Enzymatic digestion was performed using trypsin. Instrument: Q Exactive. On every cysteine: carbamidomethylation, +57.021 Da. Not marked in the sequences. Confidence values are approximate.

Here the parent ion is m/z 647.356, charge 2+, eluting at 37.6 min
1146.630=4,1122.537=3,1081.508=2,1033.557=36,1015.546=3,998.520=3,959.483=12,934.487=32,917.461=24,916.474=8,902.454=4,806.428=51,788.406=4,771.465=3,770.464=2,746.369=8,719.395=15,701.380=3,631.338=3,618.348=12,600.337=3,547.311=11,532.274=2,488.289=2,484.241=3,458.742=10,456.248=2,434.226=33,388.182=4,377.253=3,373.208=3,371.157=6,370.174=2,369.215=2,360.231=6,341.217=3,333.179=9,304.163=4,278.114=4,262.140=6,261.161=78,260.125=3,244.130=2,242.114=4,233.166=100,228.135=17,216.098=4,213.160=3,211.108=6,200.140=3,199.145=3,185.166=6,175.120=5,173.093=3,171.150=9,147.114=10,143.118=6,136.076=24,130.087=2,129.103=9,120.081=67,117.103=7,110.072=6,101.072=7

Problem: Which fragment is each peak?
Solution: 101.07 -> imm(Q), 120.08 -> imm(F), 129.10 -> y1-H2O, 130.09 -> y1-NH3, 147.11 -> y1, 173.09 -> int TA, 185.17 -> int LV-CO, 200.14 -> int VQ-CO, 213.16 -> int LV, 216.10 -> int QS, 228.14 -> int VQ, 233.17 -> a2, 242.11 -> int STA-H2O, 244.13 -> y2-H2O, 260.13 -> int STA, 261.16 -> b2, 262.14 -> y2, 333.18 -> y3, 341.22 -> int LVQ, 360.23 -> b3, 373.21 -> int STAI, 388.18 -> int QSTA, 434.23 -> y4, 458.74 -> y9-H2O(2+), 488.29 -> b4, 547.31 -> y5, 600.34 -> y6-H2O, 618.35 -> y6, 701.38 -> y7-H2O, 719.40 -> y7, 806.43 -> y8, 916.47 -> y9-H2O, 917.46 -> y9-NH3, 934.49 -> y9, 1015.55 -> b10-NH3, 1033.56 -> y10

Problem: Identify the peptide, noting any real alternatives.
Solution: FLVQSTAITADK (prob. 99%)

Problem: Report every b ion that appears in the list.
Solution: b2, b3 and b4.

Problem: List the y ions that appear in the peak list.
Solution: y1, y2, y3, y4, y5, y6, y7, y8, y9 and y10.